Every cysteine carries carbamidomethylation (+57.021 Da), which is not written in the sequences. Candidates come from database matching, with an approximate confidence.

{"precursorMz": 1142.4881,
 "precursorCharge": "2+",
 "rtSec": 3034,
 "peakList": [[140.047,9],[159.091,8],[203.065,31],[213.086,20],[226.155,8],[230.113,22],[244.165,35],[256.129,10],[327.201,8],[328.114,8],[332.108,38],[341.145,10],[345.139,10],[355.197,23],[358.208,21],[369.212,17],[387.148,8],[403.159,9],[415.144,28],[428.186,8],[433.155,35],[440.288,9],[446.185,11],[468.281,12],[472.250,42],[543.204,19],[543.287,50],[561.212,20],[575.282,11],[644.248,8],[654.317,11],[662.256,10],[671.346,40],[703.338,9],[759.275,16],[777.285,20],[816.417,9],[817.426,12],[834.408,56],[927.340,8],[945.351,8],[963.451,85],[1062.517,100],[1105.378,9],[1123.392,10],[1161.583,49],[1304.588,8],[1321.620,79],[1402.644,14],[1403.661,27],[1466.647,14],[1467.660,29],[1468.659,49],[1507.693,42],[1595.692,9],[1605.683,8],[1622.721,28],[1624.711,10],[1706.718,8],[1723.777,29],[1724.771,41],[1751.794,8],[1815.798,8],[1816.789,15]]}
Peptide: SDETQTDWCVVEYQANNPK [high]
Modifications: only the fixed ones
Error: -5.8 ppm
Intensity explained: 74%
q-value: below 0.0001
Protein: Coactosin-like protein (LOC116291949, A0A6P8HQV9)
Position in protein: 199-217
Neutral mass: 2282.962 Da
Stretches of unproven order: S1-D2, P18-K19
Peak annotations: 244.17 is y2, 358.21 is y3, 472.25 is y4, 543.29 is y5, 671.35 is y6, 834.41 is y7, 963.45 is y8, 1062.52 is y9, 1161.58 is y10, 1321.62 is y11, 1507.69 is y12, 1622.72 is y13, 1723.78 is y14, 203.07 is b2, 332.11 is b3, 433.16 is b4, 561.21 is b5, 662.26 is b6, 777.29 is b7, 1123.39 is b9, 226.16 is y2-18, 654.32 is y6-17, 1304.59 is y11-17, 1605.68 is y13-17, 415.14 is b4-18, 543.20 is b5-18, 644.25 is b6-18, 759.28 is b7-18, 945.35 is b8-18, 1105.38 is b9-18, 230.11 is int. TQ, 345.14 is int. QTD, 403.16 is int. TDW, 428.19 is int. QANN, 446.19 is int. WCV, 159.09 is imm W, 1724.77 is y14 M+1
Likely also present: IPSAVGYQPTLATDM[+15.9949]GTMQER, 2+, precursor 1141.54. Ions: 369.21 is b4, 468.28 is b5, 816.42 is b8, 1466.65 is y13

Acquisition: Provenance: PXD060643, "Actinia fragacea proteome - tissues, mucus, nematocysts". Sample from Actinia fragacea. Digest: trypsin. What were the spectra measured on? Q Exactive HF.